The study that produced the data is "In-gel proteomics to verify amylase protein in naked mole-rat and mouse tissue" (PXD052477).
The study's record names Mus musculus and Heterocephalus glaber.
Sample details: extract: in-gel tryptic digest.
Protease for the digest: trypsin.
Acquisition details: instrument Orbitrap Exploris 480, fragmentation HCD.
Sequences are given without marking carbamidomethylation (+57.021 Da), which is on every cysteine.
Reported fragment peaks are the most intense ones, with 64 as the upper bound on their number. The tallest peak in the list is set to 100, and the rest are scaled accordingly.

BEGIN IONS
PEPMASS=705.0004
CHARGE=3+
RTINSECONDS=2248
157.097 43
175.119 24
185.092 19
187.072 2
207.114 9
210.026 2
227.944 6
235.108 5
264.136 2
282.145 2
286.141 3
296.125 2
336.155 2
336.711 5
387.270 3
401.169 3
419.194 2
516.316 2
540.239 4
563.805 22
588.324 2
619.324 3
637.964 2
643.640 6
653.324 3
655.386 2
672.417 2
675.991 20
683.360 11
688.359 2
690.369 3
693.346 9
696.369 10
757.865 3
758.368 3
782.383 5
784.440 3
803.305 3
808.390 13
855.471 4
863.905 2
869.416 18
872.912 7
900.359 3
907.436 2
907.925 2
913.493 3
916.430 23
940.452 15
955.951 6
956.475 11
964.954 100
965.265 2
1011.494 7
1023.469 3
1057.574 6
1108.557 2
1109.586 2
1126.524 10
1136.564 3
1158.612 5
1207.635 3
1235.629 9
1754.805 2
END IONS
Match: SPPSETEGSDGRFLISYDR
Conf.: 99%
Modified residues: none
Calculated mass: 2111.9760 Da
Mass error: +1.6 ppm
Protein match: Phosphatidylinositol 5-phosphate 4-kinase type-2 gamma (Pip4k2c, Q91XU3)
Residues: 129-147
Taxon: Mus musculus
Interpreted peaks: 157.097: a2+, 175.119: y1+, 185.092: b2+, 187.072: int. EG, 264.136: b3-H2O+, 282.145: b3+, 540.239: y4+, 563.805: y9++, 643.640: y17+++, 653.324: y5+, 675.991: y18+++, 693.346: y12++, 757.865: y13++, 758.368: y13++ isotope, 808.390: y14++, 863.905: y15-H2O++, 872.912: y15++, 916.430: y16++, 955.951: y17-H2O++, 964.954: y17++